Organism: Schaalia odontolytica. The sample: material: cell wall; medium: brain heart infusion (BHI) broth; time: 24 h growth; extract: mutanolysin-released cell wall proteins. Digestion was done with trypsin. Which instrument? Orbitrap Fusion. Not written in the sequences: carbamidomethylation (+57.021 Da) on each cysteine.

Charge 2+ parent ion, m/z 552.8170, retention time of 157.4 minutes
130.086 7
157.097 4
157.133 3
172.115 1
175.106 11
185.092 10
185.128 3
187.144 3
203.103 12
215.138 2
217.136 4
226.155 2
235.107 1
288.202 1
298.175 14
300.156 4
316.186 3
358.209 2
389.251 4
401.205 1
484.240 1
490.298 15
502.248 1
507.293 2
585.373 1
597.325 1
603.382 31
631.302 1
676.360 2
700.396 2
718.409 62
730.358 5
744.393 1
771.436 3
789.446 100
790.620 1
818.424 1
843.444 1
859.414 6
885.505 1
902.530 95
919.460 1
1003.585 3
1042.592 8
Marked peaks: 288.202 (y2), 389.251 (y3), 490.298 (y4), 603.382 (y5), 718.409 (y6), 789.446 (y7), 902.530 (y8), 1003.585 (y9), 203.103 (b2), 316.186 (b3), 502.248 (b5), 585.373 (y5-H2O), 700.396 (y6-H2O), 771.436 (y7-H2O), 885.505 (y8-NH3), 185.092 (b2-H2O), 298.175 (b3-H2O), 484.240 (b5-H2O), 597.325 (b6-H2O), 175.106 (a2), 157.133 (int(LA-CO)), 185.128 (int(LA)), 187.144 (int(TL-CO)), 215.138 (int(TL)), 300.156 (int(LAD)), 401.205 (int(TLAD))
Assignment: TTLADLTTLR, 99%
Chemical formula: C47H85N13O17 | Calculated mass: 1103.6186 Da | Mass error: +0.7 ppm | Intensity explained: 88% | Bonds covered: 8 of 9 | Protein: UDP-N-acetylenolpyruvoylglucosamine reductase (murB, A0A2I1I248) | Position in protein: 2-11 | Species: Schaalia odontolytica